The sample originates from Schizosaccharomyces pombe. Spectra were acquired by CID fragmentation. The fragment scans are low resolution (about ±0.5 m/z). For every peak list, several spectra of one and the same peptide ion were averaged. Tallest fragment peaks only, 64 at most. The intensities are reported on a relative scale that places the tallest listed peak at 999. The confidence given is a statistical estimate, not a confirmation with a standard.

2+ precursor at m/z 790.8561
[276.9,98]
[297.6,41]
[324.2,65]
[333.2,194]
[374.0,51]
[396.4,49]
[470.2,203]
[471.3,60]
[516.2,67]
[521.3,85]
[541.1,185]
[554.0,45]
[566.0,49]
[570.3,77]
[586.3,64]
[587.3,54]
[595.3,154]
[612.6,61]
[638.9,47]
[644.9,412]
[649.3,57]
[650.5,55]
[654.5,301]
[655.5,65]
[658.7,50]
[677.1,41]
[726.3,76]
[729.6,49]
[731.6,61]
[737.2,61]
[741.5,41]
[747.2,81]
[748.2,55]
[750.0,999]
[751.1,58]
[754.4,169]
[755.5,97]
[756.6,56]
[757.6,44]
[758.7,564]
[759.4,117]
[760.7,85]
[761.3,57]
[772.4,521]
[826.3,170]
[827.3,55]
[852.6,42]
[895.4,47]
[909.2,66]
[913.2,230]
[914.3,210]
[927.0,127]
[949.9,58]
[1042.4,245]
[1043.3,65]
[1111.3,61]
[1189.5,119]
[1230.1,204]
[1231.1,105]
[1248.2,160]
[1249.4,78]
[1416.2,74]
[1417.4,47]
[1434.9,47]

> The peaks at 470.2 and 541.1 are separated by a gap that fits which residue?
Between the peaks lies a gap of 70.9, matching alanine (A), for which the residue mass is 71.0.

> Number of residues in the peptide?
13 residues in total.

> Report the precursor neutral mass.
1579.698 Da, calculated as (m/z − 1.00728) × 2.

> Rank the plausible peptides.
EYVM[Oxidation]ESGDIAHWK
Posterior probability: 99%

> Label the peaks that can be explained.
  333.2 y2
  470.2 y3
  541.1 y4
  654.5 y5
  826.3 y7
  913.2 y8
  1042.4 y9
  1189.5 y10
  595.3 y10^2
  644.9 y11^2
  726.3 y12^2
  1111.3 b10
  1248.2 b11
  895.4 y8-18
  374.0 b3-18
  521.3 b4-18
  737.2 b6-18
  909.2 b8-18
  471.3 y3 13C
  655.5 y5 13C
  827.3 y7 13C
  1043.3 y9 13C

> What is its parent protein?
Obg-like ATPase 1 (SPAC27E2.03c, O13998), residues 376 to 388.

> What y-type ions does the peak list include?
y2, y3, y4, y5, y7, y8, y9, y10, y11 and y12.